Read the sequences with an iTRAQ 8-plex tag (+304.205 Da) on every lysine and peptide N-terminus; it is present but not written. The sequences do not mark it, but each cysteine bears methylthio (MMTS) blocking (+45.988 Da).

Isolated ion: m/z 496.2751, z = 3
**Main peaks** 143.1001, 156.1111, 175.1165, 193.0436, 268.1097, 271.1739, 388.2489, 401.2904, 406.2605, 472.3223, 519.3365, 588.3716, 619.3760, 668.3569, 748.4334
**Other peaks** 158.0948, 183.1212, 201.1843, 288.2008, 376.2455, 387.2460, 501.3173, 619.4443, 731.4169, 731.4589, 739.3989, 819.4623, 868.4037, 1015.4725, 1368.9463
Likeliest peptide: TICAEFAILR, probability 0.99
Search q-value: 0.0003
Fragment assignments:
158.0948,y1-NH3
175.1165,y1
271.1739,y2-NH3
288.2008,y2
401.2904,y3
406.2605,b1
472.3223,y4
519.3365,b2
619.3760,y5
731.4169,y6-NH3
748.4334,y6
819.4623,y7
868.4037,b5
1015.4725,b6

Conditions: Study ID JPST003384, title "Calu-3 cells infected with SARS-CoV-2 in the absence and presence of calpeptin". Sample species: Homo sapiens. The sample: strain: Calu-3; material: cells. Peptides were generated by digestion with trypsin. The mass spectrometer used for acquisition was TripleTOF 5600.